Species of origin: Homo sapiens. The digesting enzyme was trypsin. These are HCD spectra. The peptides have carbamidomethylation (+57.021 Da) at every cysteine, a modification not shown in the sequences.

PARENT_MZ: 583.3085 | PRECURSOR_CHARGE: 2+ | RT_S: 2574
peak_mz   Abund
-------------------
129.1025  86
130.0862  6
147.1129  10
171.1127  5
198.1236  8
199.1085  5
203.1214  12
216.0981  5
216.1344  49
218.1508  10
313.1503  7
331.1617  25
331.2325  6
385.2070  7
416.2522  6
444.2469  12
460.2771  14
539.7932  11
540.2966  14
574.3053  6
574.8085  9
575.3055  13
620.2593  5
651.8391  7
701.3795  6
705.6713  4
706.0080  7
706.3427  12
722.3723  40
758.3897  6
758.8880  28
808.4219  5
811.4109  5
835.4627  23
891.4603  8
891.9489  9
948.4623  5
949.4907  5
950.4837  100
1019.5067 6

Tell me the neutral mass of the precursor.
Neutral mass = 2 × (m/z − 1.00728) = 1164.602 Da.

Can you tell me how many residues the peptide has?
The peptide is 10 residues long.

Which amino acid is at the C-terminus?
Lysine, K.

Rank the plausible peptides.
SKDIFDQ[Deamidated]LAK - confident

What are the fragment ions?
y8+ 950.4837
y1-H2O+ 129.1025
b2+ 216.1344
y6+ 722.3723
b3+ 331.1617
y7+ 835.4627
y4+ 460.2771
y9++ isotope 540.2966
y5+ 575.3055
b6+ 706.3427
b4+ 444.2469
y9++ 539.7932
y1+ 147.1129
y2+ 218.1508
b2-H2O+ 198.1236
b3-H2O+ 313.1503
y3+ 331.2325
prec-H2O++ 574.3053
a4+ 416.2522
y1-NH3+ 130.0862
b9+ 1019.5067
b2-NH3+ 199.1085
b8+ 948.4623